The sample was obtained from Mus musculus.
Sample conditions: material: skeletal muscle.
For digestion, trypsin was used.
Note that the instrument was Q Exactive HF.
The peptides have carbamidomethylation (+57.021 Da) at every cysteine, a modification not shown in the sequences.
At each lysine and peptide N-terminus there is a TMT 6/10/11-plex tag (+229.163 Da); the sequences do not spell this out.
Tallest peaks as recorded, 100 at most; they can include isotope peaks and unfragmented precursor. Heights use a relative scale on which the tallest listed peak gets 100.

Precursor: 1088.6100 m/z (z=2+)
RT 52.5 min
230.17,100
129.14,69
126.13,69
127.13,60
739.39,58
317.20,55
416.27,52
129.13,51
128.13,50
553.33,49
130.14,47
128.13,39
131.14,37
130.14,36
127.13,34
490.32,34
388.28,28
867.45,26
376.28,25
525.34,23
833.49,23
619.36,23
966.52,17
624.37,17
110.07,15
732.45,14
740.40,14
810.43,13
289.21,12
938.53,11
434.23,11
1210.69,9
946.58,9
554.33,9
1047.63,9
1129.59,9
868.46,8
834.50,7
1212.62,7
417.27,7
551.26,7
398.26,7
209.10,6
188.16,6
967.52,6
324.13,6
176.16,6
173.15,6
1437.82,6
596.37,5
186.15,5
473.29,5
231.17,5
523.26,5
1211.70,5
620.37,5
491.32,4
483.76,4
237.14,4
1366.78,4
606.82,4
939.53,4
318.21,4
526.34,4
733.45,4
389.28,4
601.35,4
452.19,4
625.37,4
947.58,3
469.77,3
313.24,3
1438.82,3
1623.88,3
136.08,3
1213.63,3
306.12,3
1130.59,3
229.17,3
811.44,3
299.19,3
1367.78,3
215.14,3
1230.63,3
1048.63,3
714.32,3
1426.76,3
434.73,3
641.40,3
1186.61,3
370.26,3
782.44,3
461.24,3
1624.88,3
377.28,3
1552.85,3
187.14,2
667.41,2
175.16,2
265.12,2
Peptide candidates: {"SVHADAGVYTITLENK": "99%"}
Modified residues: only the fixed ones; Chemical formula: C91[13C]8H160N22[15N]2O30; Calculated monoisotopic mass: 2175.1941 Da; Precursor error: +5.2 ppm; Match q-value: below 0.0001; Measured neutral mass: 2175.205 Da; Residues the ladder does not order: none
Fragment annotation: 376.28 is y1 +K, 490.32 is y2 +N, 619.36 is y3 +E, 732.45 is y4 +L, 833.49 is y5 +T, 946.58 is y6 +I, 1047.63 is y7 +T, 1210.69 is y8 +Y, 1366.78 is y10 +GV, 1437.82 is y11 +A, 1552.85 is y12 +D, 1623.88 is y13 +A, 317.20 is b1 +S, 416.27 is b2 +V, 553.33 is b3 +H, 624.37 is b4 +A, 739.39 is b5 +D, 810.43 is b6 +A, 867.45 is b7 +G, 966.52 is b8 +V, 483.76 is b8++, 1129.59 is b9 +Y, 1230.63 is b10 +T, 473.29 is y2-NH3, 601.35 is y3-H2O, 398.26 is b2-H2O, 1212.62 is b10-H2O, 606.82 is b10-H2O++, 1426.76 is b12-H2O, 289.21 is a1, 388.28 is a2, 525.34 is a3, 596.37 is a4, 782.44 is a6, 938.53 is a8, 187.14 is int(TI-CO), 209.10 is int(HA), 215.14 is int(TI), 237.14 is int(VH), 265.12 is int(YT), 324.13 is int(HAD), 110.07 is immonium H, 136.08 is immonium Y, 230.17 is tag ion, 126.13 is reporter ion, 127.13 is reporter ion, 127.13 is reporter ion, 128.13 is reporter ion, 128.13 is reporter ion, 129.13 is reporter ion, 129.14 is reporter ion, 130.14 is reporter ion, 130.14 is reporter ion, 131.14 is reporter ion, 231.17 is tag ion isotope, 318.21 is b1 isotope, 377.28 is y1 isotope, 389.28 is a2 isotope, 417.27 is b2 isotope, 491.32 is y2 isotope, 526.34 is a3 isotope, 554.33 is b3 isotope, 620.37 is y3 isotope, 625.37 is b4 isotope, 733.45 is y4 isotope, 740.40 is b5 isotope, 811.44 is b6 isotope, 834.50 is y5 isotope, 868.46 is b7 isotope, 939.53 is a8 isotope, 947.58 is y6 isotope, 967.52 is b8 isotope, 1048.63 is y7 isotope, 1130.59 is b9 isotope, 1211.70 is y8 isotope, 1213.63 is b10-H2O isotope, 1367.78 is y10 isotope, 1438.82 is y11 isotope, 1624.88 is y13 isotope